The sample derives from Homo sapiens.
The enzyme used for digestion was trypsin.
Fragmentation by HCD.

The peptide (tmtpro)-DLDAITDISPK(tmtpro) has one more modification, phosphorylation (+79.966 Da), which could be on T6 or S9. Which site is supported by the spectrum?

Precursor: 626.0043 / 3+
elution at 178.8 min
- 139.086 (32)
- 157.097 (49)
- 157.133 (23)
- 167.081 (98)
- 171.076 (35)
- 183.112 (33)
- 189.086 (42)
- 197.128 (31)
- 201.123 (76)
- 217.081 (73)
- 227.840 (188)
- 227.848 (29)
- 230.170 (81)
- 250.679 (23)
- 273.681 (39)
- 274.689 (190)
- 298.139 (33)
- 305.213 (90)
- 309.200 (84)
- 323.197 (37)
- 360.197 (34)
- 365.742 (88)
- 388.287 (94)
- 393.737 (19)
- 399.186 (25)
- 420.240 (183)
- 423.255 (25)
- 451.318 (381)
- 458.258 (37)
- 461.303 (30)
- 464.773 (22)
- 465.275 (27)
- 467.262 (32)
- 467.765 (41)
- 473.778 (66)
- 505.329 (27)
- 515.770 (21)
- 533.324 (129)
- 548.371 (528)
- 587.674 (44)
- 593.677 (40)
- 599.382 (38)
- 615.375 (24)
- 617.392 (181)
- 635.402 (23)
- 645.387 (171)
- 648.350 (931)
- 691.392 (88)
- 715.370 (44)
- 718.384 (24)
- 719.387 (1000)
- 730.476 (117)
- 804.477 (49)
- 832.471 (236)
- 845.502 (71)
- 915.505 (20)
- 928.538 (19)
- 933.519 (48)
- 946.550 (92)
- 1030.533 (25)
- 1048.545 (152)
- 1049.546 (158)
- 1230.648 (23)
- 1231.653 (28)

site: S9 | peptide: (tmtpro)-DLDAITDIS(ph)PK(tmtpro). For y3 at 715.370, b6 at 933.519 and b7 at 1048.545, S9 gives a match and placement on T6 gives none.

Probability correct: 0.99
Ion assignments:
m/z 189.086: internal TD-CO
m/z 217.081: internal TD
m/z 274.689: y2^2+
m/z 305.213: tag ion
m/z 309.200: y3-H3PO4^2+
m/z 365.742: y4-H3PO4^2+
m/z 420.240: b1
m/z 423.255: y5-H3PO4^2+
m/z 451.318: y1
m/z 473.778: y6-H3PO4^2+
m/z 505.329: a2
m/z 533.324: b2
m/z 548.371: y2
m/z 617.392: y3-H3PO4
m/z 648.350: b3
m/z 691.392: a4
m/z 715.370: y3
m/z 719.387: b4
m/z 730.476: y4-H3PO4
m/z 804.477: a5
m/z 832.471: b5
m/z 845.502: y5-H3PO4
m/z 915.505: b6-H2O
m/z 933.519: b6
m/z 946.550: y6-H3PO4
m/z 1030.533: b7-H2O
m/z 1048.545: b7
m/z 1049.546: b7 isotope
m/z 1230.648: b9-H3PO4
m/z 1231.653: b9-H3PO4 isotope